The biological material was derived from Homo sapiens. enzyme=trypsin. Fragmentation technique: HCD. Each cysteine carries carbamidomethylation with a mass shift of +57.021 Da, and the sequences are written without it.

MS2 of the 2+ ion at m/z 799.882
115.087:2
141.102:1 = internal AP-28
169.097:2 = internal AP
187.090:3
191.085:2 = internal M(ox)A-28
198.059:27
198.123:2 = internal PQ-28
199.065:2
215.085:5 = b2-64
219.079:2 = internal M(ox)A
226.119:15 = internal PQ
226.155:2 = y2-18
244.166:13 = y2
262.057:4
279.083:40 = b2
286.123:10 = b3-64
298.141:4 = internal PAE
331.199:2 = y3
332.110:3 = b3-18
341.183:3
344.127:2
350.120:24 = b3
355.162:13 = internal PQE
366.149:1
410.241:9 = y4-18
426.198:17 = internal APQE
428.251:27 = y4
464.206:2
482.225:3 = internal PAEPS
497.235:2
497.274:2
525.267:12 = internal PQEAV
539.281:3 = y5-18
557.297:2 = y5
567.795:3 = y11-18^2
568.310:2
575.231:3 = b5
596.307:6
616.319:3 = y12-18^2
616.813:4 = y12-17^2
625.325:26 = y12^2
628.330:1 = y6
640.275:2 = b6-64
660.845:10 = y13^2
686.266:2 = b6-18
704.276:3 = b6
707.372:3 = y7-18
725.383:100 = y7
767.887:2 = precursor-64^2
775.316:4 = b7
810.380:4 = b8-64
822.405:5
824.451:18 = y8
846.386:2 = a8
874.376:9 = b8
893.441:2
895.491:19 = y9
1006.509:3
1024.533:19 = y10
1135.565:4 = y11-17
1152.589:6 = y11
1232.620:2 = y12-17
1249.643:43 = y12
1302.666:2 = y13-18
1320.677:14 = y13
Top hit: MM(ox)APQEAVPAEPSPK, 0.75 or M(ox)MAPQEAVPAEPSPK, 0.20
The peaks do not settle the modification site.
From protein: Zinc finger protein 574 (ZNF574, Q6ZN55)
Position in protein: 101-115
Precursor neutral mass: 1597.749 Da